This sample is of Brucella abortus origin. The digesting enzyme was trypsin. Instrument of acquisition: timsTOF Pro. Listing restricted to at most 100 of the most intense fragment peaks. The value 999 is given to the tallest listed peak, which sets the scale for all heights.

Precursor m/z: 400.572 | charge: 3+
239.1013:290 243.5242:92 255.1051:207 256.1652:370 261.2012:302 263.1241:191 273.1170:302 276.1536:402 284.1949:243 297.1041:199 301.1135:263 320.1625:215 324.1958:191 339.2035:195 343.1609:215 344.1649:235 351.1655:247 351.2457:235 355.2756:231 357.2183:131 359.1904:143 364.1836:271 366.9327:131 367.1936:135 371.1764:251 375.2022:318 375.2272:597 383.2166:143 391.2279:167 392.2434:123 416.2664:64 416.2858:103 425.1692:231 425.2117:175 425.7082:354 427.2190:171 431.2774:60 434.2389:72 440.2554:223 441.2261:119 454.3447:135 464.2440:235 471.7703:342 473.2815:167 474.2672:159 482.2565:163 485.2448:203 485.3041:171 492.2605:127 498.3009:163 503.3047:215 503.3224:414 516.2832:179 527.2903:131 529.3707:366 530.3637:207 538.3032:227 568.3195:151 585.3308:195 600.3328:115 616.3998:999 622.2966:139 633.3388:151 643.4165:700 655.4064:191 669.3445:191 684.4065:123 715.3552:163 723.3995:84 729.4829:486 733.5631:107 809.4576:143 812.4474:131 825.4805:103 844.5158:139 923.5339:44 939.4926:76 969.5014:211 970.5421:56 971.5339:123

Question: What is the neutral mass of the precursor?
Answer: Subtract 1.00728 from the m/z and multiply the result by 3: 1198.694 Da.

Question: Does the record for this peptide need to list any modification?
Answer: None.

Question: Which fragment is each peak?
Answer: [(276.1536, "y2"), (375.2272, "y3"), (503.3224, "y4"), (616.3998, "y5"), (729.4829, "y6"), (844.5158, "y7"), (825.4805, "b8"), (527.2903, "b10^2"), (357.2183, "y3-H2O"), (485.3041, "y4-H2O"), (301.1135, "int. AND"), (343.1609, "int. NDL")]

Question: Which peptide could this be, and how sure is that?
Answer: VAANDLIKVEK
ID confidence: confident

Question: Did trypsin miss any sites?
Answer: n = 1; after K8.

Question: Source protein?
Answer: Large ribosomal subunit protein bL21 (rplU, Q8VW57), residues 14 to 24.

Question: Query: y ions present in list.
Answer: y2, y3, y4, y5, y6 and y7.